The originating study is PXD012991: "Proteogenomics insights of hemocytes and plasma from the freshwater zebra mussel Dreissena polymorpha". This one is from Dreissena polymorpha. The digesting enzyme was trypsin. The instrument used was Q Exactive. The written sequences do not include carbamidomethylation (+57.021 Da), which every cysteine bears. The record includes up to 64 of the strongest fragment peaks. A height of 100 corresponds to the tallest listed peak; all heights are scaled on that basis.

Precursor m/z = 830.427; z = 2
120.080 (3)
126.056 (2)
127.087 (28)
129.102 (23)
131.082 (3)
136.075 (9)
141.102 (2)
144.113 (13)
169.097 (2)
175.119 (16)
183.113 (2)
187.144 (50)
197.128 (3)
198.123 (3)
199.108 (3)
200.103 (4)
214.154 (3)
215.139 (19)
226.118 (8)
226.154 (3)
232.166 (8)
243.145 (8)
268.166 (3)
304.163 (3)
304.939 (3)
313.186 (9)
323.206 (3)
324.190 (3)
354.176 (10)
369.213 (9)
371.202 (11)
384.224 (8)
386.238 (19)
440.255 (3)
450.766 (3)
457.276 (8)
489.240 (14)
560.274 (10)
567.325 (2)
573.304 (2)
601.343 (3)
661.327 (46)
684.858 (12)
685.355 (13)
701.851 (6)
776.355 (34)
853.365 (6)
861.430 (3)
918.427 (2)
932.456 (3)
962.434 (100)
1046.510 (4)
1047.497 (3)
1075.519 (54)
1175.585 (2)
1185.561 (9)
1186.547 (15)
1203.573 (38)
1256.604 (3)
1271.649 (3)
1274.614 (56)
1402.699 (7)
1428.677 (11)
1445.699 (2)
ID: TIK[Carbamyl]AQIWDTAGQER, very likely
Calculated mass: 1658.8376 Da
Intensity explained: 72%
Bonds covered: 11 of 13
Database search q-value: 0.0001
Neutral mass: 1658.839 Da
Order taken from the database: T1-I2, G11-Q12
Peak annotations: 175.12 y1; 187.14 a2; 197.13 b2-H2O; 200.10 internal AQ; 215.14 b2; 243.15 internal K[Carbamyl]A; 304.16 y2; 313.19 internal AQI; 369.21 b3-NH3; 371.20 internal K[Carbamyl]AQ; 386.24 b3; 440.26 b4-NH3; 457.28 b4; 489.24 y4; 560.27 y5; 567.33 b5-H2O; 661.33 y6; 776.36 y7; 962.43 y8; 1075.52 y9; 1185.56 y10-H2O; 1186.55 y10-NH3; 1203.57 y10; 1256.60 y11-H2O; 1274.61 y11; 1428.68 y12-NH3; 1445.70 y12